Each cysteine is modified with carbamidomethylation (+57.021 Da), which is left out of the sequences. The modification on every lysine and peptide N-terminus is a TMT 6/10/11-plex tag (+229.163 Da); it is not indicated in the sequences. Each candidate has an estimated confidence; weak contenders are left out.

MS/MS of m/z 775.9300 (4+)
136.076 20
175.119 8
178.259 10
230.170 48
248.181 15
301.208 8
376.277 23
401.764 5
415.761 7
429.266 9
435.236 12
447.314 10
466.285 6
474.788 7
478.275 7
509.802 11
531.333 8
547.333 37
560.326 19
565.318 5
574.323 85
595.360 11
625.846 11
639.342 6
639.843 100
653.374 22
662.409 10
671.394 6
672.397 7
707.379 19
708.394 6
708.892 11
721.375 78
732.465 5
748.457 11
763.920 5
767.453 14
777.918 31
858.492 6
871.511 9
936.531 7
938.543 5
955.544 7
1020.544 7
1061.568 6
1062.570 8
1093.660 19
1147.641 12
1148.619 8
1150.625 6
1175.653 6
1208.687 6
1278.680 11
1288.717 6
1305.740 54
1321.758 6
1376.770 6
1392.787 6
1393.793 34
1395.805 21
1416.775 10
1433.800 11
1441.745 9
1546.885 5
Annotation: y1 +R at 175.119; y3 +PY at 435.236; y7 at 1093.660; y7^2 at 547.333; y8 +D at 1208.687; y9 +P at 1305.740; y9^2 at 653.374; y10 +Q at 1433.800; y11 +I at 1546.885; b4^2 at 415.761; b5^2 +T at 466.285; b6^2 +S at 509.802; b7 +E at 1147.641; b7^2 at 574.323; b8 +M at 1278.680; b8^2 at 639.843; b9 +Y at 1441.745; b9^2 at 721.375; b10^2 +L at 777.918; y9-NH3 at 1288.717; y10-NH3 at 1416.775; y10-H2O^2 at 708.394; y10-NH3^2 at 708.892; b7-H2O^2 at 565.318; internal-PDTSIK at 871.511; imm(Y) at 136.076; whole tag at 230.170
Peptide call: KGGETSEMYLIQPDTSIKPYR
Confidence: secure
Theoretical neutral mass: 3099.6883 Da
Cleavages seen: 13 of 20
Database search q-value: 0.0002
Order taken from the database: K1-E4, T15-K18, P19-Y20

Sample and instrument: Species of origin: Cricetulus griseus. Recorded for this sample: tmt channels: CHO-K1-IgG cells, CHL-YN-IgG cells, lung tissue (triplicates); fraction: 12. Cleaved with trypsin. The peptide ions were fragmented by HCD; the mass spectrometer was Orbitrap Fusion Lumos.